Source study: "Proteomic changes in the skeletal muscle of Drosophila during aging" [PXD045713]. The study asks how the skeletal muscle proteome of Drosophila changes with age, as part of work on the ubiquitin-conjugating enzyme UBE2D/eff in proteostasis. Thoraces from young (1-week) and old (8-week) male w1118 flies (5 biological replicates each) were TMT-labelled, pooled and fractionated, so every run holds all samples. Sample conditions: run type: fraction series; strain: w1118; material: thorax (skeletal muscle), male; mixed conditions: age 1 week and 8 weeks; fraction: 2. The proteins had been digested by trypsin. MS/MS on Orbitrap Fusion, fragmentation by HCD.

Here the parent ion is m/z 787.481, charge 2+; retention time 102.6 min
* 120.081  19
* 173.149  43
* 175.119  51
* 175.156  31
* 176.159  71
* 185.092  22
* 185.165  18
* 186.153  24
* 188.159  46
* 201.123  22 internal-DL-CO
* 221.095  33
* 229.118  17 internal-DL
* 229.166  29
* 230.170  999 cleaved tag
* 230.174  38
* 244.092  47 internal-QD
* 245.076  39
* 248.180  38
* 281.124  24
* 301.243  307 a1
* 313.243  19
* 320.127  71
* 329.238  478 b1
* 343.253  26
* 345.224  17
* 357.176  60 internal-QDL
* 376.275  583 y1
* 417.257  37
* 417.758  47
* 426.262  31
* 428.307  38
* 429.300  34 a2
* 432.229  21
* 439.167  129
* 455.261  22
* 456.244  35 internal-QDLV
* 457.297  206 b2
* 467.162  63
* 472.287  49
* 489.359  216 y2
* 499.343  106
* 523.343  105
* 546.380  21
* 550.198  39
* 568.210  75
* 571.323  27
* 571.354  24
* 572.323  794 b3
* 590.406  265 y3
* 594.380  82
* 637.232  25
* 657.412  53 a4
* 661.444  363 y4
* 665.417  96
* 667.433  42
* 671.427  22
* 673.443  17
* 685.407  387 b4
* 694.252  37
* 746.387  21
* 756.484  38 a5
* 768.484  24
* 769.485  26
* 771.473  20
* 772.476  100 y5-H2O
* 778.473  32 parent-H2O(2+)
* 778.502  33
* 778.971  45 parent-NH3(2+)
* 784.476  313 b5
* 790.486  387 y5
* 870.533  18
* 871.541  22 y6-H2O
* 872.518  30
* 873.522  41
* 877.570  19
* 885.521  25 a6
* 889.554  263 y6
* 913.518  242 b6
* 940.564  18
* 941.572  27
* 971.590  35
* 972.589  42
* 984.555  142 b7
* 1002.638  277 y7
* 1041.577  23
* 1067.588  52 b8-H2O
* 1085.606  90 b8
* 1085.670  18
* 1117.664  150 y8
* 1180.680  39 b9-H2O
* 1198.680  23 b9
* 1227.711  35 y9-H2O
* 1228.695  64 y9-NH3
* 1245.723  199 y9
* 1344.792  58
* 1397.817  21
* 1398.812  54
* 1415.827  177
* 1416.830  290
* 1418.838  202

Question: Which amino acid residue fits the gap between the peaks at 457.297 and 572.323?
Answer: The observed gap, 115.026, agrees with the residue mass of aspartate (D), 115.027.

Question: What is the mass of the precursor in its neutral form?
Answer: Mass (neutral) 1572.947 Da, computed as (m/z − 1.00728) × 2.

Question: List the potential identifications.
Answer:
1) [+229.1629]-VQDLVEATLK[+229.1629] (99%)

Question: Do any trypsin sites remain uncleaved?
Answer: No.